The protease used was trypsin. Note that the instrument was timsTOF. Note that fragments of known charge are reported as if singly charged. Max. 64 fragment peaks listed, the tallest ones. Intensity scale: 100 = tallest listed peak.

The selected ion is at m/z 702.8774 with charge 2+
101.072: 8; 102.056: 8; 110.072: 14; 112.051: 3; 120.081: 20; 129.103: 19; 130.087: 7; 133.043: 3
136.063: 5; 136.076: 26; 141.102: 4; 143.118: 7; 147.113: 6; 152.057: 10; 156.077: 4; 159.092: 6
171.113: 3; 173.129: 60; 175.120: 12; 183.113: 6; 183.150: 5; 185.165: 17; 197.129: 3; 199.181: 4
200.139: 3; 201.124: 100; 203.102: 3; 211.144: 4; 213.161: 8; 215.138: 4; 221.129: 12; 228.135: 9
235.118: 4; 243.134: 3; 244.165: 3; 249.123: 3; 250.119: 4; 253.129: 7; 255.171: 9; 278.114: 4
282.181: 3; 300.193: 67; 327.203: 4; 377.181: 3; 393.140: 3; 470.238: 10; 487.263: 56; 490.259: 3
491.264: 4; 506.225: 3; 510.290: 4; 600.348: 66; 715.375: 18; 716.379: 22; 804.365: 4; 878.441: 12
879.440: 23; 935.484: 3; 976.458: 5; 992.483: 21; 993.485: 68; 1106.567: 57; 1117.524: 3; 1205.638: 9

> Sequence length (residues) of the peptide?
Residue count: 12.

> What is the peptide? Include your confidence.
SLVINYDLPTNR
Probability: 99%
Close rivals: none close

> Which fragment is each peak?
[(175.120, "y1"), (487.263, "y4"), (600.348, "y5"), (715.375, "y6"), (878.441, "y7"), (992.483, "y8"), (201.124, "b2"), (300.193, "b3"), (470.238, "y4-NH3"), (183.113, "b2-H2O"), (282.181, "b3-H2O"), (510.290, "b5-NH3"), (173.129, "a2"), (183.150, "int(LP-CO)"), (185.165, "int(LV-CO)"), (200.139, "int(IN-CO)"), (211.144, "int(LP)"), (213.161, "int(LV)"), (228.135, "int(IN)"), (250.119, "int(NY-CO)"), (278.114, "int(NY)"), (327.203, "int(VIN)"), (393.140, "int(NYD)"), (506.225, "int(INYD)"), (136.076, "Y immonium")]

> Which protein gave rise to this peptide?
Eukaryotic initiation factor 4A-I (Eif4a1, P60843), residues 342 to 353; the same sequence is also encoded elsewhere (other genes: 1).

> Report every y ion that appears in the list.
y1, y4, y5, y6, y7 and y8.

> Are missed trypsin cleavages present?
No missed cleavages.